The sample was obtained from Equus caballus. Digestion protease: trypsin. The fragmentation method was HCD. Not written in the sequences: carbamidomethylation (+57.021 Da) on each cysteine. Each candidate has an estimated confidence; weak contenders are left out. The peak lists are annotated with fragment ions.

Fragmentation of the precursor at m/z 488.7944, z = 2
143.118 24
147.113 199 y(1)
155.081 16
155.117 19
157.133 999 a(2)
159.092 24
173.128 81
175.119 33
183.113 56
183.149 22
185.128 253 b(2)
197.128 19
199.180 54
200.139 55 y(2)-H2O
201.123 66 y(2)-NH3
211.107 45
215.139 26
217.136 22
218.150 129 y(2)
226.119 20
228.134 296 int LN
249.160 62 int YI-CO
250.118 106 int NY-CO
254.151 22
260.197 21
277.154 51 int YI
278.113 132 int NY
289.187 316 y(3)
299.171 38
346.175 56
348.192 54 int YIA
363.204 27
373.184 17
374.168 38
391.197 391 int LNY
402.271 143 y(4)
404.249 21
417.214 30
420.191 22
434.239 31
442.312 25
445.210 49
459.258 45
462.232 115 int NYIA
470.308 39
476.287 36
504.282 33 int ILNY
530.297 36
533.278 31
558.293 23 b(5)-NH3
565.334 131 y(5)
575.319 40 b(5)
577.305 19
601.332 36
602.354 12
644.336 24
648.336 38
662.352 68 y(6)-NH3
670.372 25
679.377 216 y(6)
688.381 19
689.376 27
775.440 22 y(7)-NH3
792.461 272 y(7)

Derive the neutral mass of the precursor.
975.574 Da, which is the difference m/z − 1.00728 multiplied by 2.

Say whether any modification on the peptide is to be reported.
The answer is no.

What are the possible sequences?
AILNYIAAK (firm, 99%)